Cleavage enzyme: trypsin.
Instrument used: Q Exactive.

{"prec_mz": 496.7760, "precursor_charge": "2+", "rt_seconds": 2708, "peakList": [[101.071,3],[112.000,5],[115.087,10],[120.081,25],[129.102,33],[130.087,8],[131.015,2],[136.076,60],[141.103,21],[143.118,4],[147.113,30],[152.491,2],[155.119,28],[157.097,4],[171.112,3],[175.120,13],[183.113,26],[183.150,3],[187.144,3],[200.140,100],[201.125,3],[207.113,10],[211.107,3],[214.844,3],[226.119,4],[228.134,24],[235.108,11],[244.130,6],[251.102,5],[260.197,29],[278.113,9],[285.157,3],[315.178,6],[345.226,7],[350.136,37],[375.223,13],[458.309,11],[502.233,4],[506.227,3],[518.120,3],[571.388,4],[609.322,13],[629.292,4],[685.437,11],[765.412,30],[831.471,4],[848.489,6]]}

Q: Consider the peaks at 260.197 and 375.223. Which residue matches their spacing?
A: Gap of 115.026 observed, consistent with residue mass 115.027 for aspartate (D).

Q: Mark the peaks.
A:
- y1, 147.113
- y2, 260.197
- y3, 375.223
- y5, 609.322
- y7, 765.412
- b2, 228.134
- b3, 285.157
- y1-H2O, 129.102
- y1-NH3, 130.087
- b2-NH3, 211.107
- a2, 200.140
- int IG-CO, 143.118
- int GV, 157.097
- int IG, 171.112
- int SF-CO, 207.113
- int GVS-H2O, 226.119
- int SF, 235.108
- int GVS, 244.130
- int SFD, 350.136
- imm F, 120.081

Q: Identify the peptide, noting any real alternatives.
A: NIGVSFDIK (almost certain)

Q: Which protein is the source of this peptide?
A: Outer membrane protein beta-barrel domain-containing protein (TPE_2783, S5ZXK8, Treponema pedis), residues 214 to 222.

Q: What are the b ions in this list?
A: b2 and b3.

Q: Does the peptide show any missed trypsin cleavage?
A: Count: 0.

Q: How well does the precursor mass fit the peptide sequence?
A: The error is +3.6 ppm relative to the theoretical m/z of 496.7742.